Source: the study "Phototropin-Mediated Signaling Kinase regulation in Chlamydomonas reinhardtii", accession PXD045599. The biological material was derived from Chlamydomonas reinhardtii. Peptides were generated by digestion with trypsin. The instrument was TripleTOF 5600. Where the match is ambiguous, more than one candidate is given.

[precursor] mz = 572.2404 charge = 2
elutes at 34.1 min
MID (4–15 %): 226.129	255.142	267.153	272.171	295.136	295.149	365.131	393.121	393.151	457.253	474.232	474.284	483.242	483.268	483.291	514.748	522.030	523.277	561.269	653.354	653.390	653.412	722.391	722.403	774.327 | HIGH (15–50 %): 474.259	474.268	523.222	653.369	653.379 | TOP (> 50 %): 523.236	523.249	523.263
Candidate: S[Phospho]RS[Phospho]PVGGAPR
Chance of being right: 90%
Elemental formula: C40H72N16O19P2
Calculated mass: 1142.4635 Da
Mass error: +2.4 ppm
Cleavages seen: 3 of 9
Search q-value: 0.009
Observed mass: 1142.466 Da
Fragment assignments: [(226.129, "b2-H3PO4"), (255.142, "y2-NH3"), (272.171, "y2"), (393.121, "b3-H3PO4"), (457.253, "y5"), (523.249, "prec-H3PO4^2"), (653.369, "y7"), (722.391, "y8-H3PO4"), (774.327, "b8-H3PO4")]